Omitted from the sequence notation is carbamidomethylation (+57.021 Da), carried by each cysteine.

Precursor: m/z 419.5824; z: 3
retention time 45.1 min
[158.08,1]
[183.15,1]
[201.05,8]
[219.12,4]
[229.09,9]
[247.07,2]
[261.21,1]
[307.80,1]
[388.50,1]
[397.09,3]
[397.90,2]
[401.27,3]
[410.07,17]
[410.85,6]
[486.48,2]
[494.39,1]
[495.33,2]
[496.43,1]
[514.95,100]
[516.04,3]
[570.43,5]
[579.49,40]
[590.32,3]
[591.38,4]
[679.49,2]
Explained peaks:
514.95,y9^2
579.49,y10^2
229.09,b2
570.43,y10-18^2
201.05,a2
Suggested sequence: VEGSRIVVREI 99%
PTMs: none | Chemical formula: C54H97N17O17 | Calculated mass: 1255.7248 Da | Precursor error: +0.4 ppm | Cleavages seen: 2 of 10 | Protein match: Membrane protein NfeD1b (nfeD1, P54465) | Location: 427-437 | Organism: Bacillus subtilis | Stretches of unproven order: G3-I11

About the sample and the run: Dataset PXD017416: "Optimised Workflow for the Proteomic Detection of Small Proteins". organism=Bacillus subtilis subsp. subtilis str. 168. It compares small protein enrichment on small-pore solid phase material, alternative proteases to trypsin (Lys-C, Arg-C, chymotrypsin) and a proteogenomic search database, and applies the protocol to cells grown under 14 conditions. Recorded for this sample: strain: 168 trp+; material: cells; extract: Lys-C digest; method: LTQ Orbitrap Elite, CID. The protease used was trypsin. The method of fragmentation was CID. MS2 resolution: low (0.5 m/z tolerance).